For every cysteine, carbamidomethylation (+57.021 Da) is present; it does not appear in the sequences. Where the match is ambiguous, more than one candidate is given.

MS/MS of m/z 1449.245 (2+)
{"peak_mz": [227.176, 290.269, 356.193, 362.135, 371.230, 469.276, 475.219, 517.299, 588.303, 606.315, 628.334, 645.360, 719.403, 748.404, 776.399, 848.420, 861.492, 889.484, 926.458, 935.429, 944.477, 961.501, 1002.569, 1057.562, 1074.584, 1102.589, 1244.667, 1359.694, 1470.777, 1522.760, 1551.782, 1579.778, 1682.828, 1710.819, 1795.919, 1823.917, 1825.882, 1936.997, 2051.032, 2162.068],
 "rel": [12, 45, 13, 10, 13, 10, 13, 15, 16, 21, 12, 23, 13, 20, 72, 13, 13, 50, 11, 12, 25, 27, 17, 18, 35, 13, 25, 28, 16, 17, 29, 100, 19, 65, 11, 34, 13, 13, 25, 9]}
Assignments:
y4	517.299
y5 +Q	645.360
y6 +M	776.399
y7 +I	889.484
y8 +I	1002.569
y10 +NQ	1244.667
y11 +D	1359.694
y12 +Y	1522.760
y13 +G	1579.778
y14 +M	1710.819
y15 +L	1823.917
y16 +I	1936.997
y17 +N	2051.032
b2 +LL	227.176
b5 +YDT	606.315
b6 +L	719.403
b8 +QN	961.501
b9 +I	1074.584
y3-H2O	371.230
y5-NH3	628.334
y18-NH3	2162.068
b5-H2O	588.303
b8-NH3	944.477
b9-NH3	1057.562
int(LQN)	356.193
int(LQNI)	469.276
First choice: LLYDTLQNILMGYDNQIIMQQT[+27.9949]LK, 85%
Modifications: formylation on T22 | Chemical formula: C129H209N31O40S2 | Intensity explained: 75% | Bonds covered: 16 of 23 | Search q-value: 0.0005 | Source protein: Biotin carboxylase (SMACR_09567, A0A8S8ZG96)

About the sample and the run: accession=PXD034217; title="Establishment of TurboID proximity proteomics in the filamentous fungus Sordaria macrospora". Sampled organism(s): Sordaria macrospora. Sample conditions: material: mycelium; medium: Sordaria Westergaard's medium with 50 nM biotin and 40 mg/L arginine; time: 4 days growth; treatment: biotin boost 10 µM, 30 min; extract: biotin affinity purification (Strep-Tactin). Digestion protease: trypsin. The measurements were made on Q Exactive HF. Multiply charged fragments may be listed at their singly charged m/z, since the data were charge-deconvoluted.